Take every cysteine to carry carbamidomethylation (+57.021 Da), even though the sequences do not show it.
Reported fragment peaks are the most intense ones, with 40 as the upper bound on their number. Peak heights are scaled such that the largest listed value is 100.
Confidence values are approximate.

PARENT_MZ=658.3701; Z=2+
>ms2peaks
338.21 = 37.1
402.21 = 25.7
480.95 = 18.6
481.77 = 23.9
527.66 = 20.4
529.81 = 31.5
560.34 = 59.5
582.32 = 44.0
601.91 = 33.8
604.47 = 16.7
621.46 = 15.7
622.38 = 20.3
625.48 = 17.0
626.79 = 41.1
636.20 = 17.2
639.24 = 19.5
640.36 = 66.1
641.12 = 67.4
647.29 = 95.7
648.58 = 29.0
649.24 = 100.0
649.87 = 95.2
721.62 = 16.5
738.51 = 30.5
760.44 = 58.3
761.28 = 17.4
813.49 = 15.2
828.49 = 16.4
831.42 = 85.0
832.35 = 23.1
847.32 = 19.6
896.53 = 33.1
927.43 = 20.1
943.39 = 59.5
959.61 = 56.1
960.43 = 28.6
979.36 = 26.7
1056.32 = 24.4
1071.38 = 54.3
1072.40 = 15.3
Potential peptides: {"VASVQALSGTGAVR": "very high, 99%"}
Molecular formula: C55H98N18O19
Calculated mass: 1314.7256 Da
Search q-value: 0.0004
Protein match: Aspartate aminotransferase (KP509_02G087300, A0A8T2VC47)
Protein's organism: Ceratopteris richardii
Stretches of unproven order: V1-S3, G9-T10, G11-R14
Marked peaks: 402.21 is y4 | 529.81 is y11 2+ | 560.34 is y6 | 647.29 is y7 | 649.24 is parent-H2O 2+ | 760.44 is y8 | 761.28 is y8 iso1 | 813.49 is b9 or y9-H2O | 831.42 is y9 | 832.35 is y9 iso1 | 959.61 is y10 | 960.43 is y10 iso1

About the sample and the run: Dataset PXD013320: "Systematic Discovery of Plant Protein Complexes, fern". The biological material was derived from Ceratopteris richardii. Sample details: run type: fraction series; material: frond extract; extract: native extract, size exclusion chromatography. Protease used: trypsin. The peptides were measured on Orbitrap Fusion. Low-resolution MS/MS; allow 0.5 m/z on fragment masses.